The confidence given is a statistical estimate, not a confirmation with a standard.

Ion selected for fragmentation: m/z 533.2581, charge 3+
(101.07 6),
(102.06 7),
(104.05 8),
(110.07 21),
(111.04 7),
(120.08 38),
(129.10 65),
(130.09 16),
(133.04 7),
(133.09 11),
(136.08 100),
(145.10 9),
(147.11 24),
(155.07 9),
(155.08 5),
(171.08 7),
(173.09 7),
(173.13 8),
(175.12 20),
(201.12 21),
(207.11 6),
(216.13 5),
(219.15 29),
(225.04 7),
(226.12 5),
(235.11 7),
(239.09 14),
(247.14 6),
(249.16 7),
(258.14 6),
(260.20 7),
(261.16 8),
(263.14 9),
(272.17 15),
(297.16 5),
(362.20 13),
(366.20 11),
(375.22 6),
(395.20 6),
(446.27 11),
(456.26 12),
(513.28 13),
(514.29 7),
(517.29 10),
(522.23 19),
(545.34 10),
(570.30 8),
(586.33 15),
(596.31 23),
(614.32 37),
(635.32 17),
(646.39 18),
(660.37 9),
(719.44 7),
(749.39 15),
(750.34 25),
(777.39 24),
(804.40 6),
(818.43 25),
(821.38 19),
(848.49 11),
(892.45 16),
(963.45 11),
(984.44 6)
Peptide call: RGIEGTYADLC[+57.0215]TNK
Confidence: secure, 99%
Modified residues: carbamidomethylation on C11
Explained intensity: 51%
Protein match: Long-chain-fatty-acid--CoA ligase 6 (ACSL6, Q9UKU0)
Observed mass: 1596.752 Da
Annotation:
102.06 imm E
129.10 y1-H2O
130.09 y1-NH3
133.04 imm C(cam)
136.08 imm Y
147.11 y1
173.09 y3-NH3^2
261.16 y2
362.20 y3
456.26 b4
513.28 b5
522.23 y4
586.33 a6
596.31 b6-H2O
614.32 b6
635.32 y5
749.39 a7
750.34 y6
777.39 b7
821.38 y7
963.45 b9
984.44 y8

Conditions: This sample is of Homo sapiens origin. The sample: material: ejaculated spermatozoa. Cleavage enzyme: trypsin. The fragments were produced by HCD.